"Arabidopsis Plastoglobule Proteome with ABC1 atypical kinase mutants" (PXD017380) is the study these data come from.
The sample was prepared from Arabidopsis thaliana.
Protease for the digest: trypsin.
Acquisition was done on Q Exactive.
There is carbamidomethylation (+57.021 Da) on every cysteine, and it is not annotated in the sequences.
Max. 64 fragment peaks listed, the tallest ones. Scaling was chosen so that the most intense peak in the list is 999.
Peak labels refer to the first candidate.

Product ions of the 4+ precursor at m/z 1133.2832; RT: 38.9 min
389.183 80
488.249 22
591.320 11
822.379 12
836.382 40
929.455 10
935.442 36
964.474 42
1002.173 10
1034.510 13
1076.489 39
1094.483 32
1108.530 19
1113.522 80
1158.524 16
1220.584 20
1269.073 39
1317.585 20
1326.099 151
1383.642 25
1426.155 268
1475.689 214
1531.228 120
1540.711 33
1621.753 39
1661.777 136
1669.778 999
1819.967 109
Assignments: none
Candidates: unknown
Observed mass: 4529.104 Da